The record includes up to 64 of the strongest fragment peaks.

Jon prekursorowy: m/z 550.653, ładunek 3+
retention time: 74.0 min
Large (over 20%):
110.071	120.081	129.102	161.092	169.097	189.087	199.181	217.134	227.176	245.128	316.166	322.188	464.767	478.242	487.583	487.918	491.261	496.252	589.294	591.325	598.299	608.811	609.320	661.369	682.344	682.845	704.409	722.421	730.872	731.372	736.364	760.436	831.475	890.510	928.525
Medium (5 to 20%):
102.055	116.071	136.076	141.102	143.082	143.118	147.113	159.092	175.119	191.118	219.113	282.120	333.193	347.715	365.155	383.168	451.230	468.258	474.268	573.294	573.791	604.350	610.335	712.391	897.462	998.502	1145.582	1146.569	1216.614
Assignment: LLSGHTIPAVGLGTWK
P(correct): 99%
Next best: -
Chemical formula: C77H124N20O20 | Cleavages seen: 9 of 15 | Precursor neutral mass: 1648.937 Da
Interpreted peaks: y6 at 661.369 | y9 at 928.525 | a2 at 199.181 | y7 at 760.436 | b9 at 890.510 | b7 at 722.421 | y1-H2O at 129.102 | y4 at 491.261 | y9^2 at 464.767 | b7-H2O at 704.409 | y8 at 831.475 | y2-NH3 at 316.166 | b2 at 227.176 | imm H at 110.071 | b6-H2O at 591.325 | internal SGHT at 383.168 | y2 at 333.193 | y1 at 147.113 | y14^2 at 712.391 | imm W at 159.092 | y5 at 604.350 | internal SGH at 282.120

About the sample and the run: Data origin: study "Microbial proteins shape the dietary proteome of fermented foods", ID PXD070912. Experimental condition: material: tempeh; extract: SDS lysate, S-Trap tryptic peptides. The digesting enzyme was trypsin. These are HCD spectra acquired on Orbitrap Exploris 480.